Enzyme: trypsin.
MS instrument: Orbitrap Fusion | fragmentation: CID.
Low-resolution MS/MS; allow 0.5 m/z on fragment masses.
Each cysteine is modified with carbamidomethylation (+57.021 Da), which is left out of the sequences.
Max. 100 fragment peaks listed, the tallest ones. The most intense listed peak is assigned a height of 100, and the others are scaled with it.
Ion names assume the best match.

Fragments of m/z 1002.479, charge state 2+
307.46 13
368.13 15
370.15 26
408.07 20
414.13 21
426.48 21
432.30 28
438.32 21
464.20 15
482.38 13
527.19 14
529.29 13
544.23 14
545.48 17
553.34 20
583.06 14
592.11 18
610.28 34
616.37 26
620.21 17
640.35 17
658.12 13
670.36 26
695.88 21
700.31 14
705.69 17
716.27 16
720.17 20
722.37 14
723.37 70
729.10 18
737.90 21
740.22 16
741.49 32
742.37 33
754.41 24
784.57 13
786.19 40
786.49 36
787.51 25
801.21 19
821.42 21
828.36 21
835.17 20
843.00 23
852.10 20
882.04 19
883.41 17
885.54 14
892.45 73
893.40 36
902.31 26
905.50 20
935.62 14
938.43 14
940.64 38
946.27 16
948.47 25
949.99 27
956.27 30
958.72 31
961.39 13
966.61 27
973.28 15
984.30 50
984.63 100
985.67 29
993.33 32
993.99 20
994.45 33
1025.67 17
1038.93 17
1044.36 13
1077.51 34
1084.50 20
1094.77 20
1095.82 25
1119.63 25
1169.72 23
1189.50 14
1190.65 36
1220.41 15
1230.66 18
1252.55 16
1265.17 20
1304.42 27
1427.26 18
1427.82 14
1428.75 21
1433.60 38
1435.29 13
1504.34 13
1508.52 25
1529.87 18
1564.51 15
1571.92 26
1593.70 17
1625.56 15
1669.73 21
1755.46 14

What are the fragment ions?
y4+ (464.20), b6-H2O+ (553.34), b7+ (700.31), b9+ (885.54), y10+ (892.45), y10+ M+1 (893.40), y20++ (958.72), precursor-H2O++ (993.33), precursor-NH3++ (994.45), y12+ (1119.63), b12+ (1169.72), y13+ (1190.65), y14+ (1304.42), b16+ (1427.82), y15+ (1433.60), b18+ (1669.73)

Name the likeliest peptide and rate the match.
- SNAAVQENANLGGGGSIETSK - 99%